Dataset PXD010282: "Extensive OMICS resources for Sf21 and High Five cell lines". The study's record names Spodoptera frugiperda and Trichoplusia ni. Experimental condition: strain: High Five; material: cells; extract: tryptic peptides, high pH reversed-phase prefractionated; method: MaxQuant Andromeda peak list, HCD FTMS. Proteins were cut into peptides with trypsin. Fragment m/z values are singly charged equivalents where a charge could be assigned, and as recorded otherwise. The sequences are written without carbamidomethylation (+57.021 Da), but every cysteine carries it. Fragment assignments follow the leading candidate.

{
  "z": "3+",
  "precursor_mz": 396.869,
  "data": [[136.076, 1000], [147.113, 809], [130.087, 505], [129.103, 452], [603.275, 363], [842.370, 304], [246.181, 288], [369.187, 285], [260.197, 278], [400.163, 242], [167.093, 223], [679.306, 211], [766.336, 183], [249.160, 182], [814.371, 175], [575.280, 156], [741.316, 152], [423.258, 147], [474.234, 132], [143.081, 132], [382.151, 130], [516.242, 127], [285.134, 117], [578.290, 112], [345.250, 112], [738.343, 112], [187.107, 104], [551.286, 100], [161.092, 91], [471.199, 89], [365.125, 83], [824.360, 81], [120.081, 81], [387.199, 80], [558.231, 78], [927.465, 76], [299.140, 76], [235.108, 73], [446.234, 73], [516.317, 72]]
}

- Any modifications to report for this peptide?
  No modifications to list.

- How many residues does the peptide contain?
  9 residues in total.

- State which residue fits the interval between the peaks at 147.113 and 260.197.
  Here the gap is 113.084, a match for leucine or isoleucine (L/I) with its residue mass of 113.084.

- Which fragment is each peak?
  147.113	y1
260.197	y2
423.258	y3
551.286	y8²⁺
474.234	b4
603.275	b5
766.336	b6
129.103	y1-H2O
130.087	y1-NH3
161.092	a2
446.234	a4
575.280	a5
738.343	a6
369.187	int TRE-H2O
387.199	int TRE
516.242	int TREE
136.076	immonium Y

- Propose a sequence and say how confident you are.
  STREEYYIK [firm]